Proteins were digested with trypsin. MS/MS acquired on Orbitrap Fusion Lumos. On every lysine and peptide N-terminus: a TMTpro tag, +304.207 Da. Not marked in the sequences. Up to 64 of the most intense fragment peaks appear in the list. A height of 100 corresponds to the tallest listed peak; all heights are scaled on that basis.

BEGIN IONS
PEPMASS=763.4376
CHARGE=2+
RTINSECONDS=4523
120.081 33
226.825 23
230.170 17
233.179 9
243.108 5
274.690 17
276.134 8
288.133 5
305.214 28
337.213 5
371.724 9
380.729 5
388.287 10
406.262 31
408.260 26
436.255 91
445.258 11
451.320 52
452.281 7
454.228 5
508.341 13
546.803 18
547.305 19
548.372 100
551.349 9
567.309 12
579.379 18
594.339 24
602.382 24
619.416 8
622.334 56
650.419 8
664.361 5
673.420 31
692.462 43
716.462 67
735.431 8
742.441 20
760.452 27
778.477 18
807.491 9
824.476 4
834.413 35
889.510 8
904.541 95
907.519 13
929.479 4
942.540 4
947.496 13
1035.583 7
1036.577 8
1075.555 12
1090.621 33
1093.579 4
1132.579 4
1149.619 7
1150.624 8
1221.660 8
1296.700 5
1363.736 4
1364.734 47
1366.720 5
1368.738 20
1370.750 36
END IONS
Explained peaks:
| m/z | ion |
|---|---|
| 451.32 | y1 |
| 579.38 | y2 |
| 692.46 | y3 |
| 807.49 | y4 |
| 904.54 | y5 |
| 1090.62 | y6 |
| 436.26 | b1 |
| 622.33 | b2 |
| 834.41 | b4 |
| 947.50 | b5 |
| 1075.56 | b6 |
| 929.48 | b5-H2O |
| 408.26 | a1 |
| 594.34 | a2 |
| 454.23 | PDLQ internal |
| 305.21 | cleaved tag |
Best match: MWPDLQK - 99%
PTMs: only the fixed ones; Molecular formula: C58[13C]14H114N12[15N]4O17S; Calculated mass: 1524.8620 Da; Explained intensity: 41%; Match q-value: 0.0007